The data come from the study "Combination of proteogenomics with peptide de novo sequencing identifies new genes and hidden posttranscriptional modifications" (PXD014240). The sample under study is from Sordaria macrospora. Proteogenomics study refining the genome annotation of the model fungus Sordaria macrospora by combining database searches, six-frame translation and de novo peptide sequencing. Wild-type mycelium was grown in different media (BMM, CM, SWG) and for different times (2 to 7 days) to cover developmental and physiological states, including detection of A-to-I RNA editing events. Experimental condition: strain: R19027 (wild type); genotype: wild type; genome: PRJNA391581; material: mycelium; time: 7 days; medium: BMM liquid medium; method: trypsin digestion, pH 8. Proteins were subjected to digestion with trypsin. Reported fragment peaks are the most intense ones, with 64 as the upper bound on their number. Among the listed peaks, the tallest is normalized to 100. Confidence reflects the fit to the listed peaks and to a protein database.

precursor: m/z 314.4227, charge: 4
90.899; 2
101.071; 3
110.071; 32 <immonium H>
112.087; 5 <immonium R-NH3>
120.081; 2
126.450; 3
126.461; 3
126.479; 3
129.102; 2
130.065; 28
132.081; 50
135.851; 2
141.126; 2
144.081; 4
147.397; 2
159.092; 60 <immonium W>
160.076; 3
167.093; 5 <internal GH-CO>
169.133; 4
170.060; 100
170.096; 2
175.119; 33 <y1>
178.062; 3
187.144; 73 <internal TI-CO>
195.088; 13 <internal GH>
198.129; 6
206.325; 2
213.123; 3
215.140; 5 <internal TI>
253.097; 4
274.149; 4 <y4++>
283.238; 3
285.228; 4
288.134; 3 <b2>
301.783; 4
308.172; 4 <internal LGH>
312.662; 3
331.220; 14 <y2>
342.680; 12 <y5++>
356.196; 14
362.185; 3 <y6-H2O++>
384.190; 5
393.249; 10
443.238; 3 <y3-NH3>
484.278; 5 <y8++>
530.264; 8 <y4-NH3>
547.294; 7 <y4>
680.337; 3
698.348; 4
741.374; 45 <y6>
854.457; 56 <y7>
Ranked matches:
1. WTILGHSERR	99%
Modified residues: none
Formula: C55H87N19O15
Precursor error: -1.0 ppm
Share of listed intensity explained: 58%
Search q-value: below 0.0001
From protein: Triosephosphate isomerase (SMACR_02004, A0A8S8ZJU5)
Observed mass: 1253.662 Da